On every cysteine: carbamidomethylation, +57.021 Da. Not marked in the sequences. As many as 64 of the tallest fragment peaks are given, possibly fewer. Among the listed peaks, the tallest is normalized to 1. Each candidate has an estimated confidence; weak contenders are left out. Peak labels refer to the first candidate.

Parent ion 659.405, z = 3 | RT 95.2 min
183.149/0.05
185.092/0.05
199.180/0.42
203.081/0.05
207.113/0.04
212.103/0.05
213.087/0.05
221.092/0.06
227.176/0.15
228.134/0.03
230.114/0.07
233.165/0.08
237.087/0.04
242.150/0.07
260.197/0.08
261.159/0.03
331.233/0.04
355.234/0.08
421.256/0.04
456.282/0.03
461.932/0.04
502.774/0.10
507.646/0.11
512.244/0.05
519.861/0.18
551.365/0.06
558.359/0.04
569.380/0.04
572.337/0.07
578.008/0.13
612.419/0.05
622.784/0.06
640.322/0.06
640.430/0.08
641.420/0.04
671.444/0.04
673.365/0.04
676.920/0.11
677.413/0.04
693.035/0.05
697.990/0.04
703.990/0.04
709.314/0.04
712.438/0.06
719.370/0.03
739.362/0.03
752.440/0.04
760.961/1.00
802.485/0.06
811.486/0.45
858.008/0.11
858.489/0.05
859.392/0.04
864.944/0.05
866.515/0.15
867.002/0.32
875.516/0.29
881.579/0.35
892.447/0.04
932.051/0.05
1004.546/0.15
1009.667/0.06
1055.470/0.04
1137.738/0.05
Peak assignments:
y2+ 260.197
y3+ 331.233
y5+ 558.359
y6+ 671.444
y8+ 881.579
y9+ 1009.667
y10+ 1137.738
y12++ 676.920
y13++ 712.438
y14++ 760.961
y15++ 811.486
y16++ 875.516
y17++ 932.051
b2+ 227.176
b3+ 355.234
b4+ 456.282
y14-NH3++ 752.440
y15-H2O++ 802.485
y16-H2O++ 866.515
y16-NH3++ 867.002
a2+ 199.180
int. QT-H2O 212.103
int. LN 228.134
int. QT 230.114
int. LQ 242.150
int. PASQQ 512.244
Suggested sequence: LLQTPASQQKPILNLALK [99%]
Modifications: none
Monoisotopic mass: 1975.1830 Da
Intensity explained: 64%
Backbone bonds with an ion: 13 of 17
Protein: Focadhesin (FOCAD, Q5VW36)
Taxon: Homo sapiens
Precursor neutral mass: 1975.193 Da
Order not fixed by the main ion series: S7-Q8, P11-I12, N14-L15, L17-K18

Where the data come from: The sample analysed here came from Homo sapiens. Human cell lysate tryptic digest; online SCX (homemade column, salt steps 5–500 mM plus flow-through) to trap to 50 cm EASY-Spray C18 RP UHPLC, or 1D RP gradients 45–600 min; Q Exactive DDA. Recorded for this sample: run type: fraction series; material: cell lysate tryptic digest; method: 2D SCX-RP UHPLC-MS/MS, long gradients; fraction: SCX 500 mM salt step. The spectra were recorded with HCD fragmentation.